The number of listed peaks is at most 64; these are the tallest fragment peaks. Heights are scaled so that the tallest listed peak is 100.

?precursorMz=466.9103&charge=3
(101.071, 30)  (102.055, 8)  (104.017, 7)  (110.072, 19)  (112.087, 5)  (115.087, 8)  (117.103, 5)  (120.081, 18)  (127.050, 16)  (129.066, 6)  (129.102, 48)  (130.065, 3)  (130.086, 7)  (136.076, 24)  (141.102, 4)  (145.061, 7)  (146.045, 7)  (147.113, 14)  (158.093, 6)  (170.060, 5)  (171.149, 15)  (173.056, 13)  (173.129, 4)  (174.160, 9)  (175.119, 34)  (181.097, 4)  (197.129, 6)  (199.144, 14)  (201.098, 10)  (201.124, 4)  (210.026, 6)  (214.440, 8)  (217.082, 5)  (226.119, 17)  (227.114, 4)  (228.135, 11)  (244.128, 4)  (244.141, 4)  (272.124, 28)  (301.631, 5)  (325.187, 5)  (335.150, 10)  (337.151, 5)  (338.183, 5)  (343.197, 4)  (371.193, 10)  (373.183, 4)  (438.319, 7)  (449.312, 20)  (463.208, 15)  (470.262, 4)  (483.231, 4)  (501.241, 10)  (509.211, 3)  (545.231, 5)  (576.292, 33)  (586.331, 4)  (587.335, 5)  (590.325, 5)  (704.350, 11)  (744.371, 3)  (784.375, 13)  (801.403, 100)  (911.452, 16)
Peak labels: 175.12 [y1], 335.15 [y2], 463.21 [y3], 576.29 [y4], 704.35 [y5], 801.40 [y6], 173.06 [b2], 272.12 [b3], 371.19 [b4], 470.26 [b5], 158.09 [y1-NH3], 784.38 [y6-NH3], 145.06 [a2], 244.13 [a3], 343.20 [a4], 325.19 [int VQP], 101.07 [Q immonium], 112.09 [R-NH3 immonium]
First choice: GDVVVQPQLQC[Carbamidomethyl]R
Estimated probability: 99%
Competing matches: none in contention
Modifications: carbamidomethylation on C11
Calculated monoisotopic mass: 1397.7085 Da
Precursor mass error: +0.4 ppm
Explained intensity: 44%
Cleavages seen: 10 of 11
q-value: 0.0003
Measured neutral mass: 1397.709 Da

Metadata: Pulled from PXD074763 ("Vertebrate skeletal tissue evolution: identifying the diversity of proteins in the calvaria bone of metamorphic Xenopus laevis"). organism=Xenopus laevis. The sample: material: calvaria bone (frontoparietal); time: stage NF60 (metamorphic tadpole). The digesting enzyme was trypsin. Which instrument? Q Exactive HF-X. Multiply charged fragments may be listed at their singly charged m/z, since the data were charge-deconvoluted.